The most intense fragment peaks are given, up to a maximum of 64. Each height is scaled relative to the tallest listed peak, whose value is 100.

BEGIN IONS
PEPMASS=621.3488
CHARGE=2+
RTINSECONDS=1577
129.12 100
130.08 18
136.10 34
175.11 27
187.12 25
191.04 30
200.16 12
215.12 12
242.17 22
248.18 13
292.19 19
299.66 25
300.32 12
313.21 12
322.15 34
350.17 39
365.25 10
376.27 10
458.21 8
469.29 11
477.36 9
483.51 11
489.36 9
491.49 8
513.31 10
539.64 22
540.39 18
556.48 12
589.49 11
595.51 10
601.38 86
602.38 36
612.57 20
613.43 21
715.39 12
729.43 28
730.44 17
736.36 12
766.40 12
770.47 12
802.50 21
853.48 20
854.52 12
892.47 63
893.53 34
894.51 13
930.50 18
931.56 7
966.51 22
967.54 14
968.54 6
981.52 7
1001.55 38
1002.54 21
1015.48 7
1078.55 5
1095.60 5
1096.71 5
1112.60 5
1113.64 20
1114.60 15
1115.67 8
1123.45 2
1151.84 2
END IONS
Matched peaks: 376.27 is y(3) +QTK; 489.36 is y(4) +L; 766.40 is y(6) +NY; 853.48 is y(7) +S; 966.51 is y(8) +L; 1113.64 is y(9) +F; 129.12 is y(1)-H2O; 1096.71 is y(9)-NH3; 458.21 is b(4)-H2O; 736.36 is b(6)-NH3; 1078.55 is b(9)-NH3; 248.18 is y(2) or a(2); 612.57 is precursor-H2O++; 136.10 is imm. Y; 854.52 is y(7) isotope; 967.54 is y(8) isotope; 1114.60 is y(9) isotope
Proposed peptide: KFLSNYLQTK, probability 99%
Monoisotopic mass: 1240.6816 Da; Share of listed intensity explained: 27%; Backbone bonds with an ion: 6 of 9; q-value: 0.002

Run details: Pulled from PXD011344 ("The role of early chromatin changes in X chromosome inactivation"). The sample under study is from Mus musculus. Sample details: strain: TX1072 female embryonic stem cell line or derived clone; material: embryonic stem cell nuclear extract; extract: anti-FLAG immunoprecipitation, on-bead digest. Protein cleavage by trypsin. The fragmentation method was HCD, and the measurements were made on Orbitrap Fusion. Expect fragment mass errors of up to 0.5 m/z.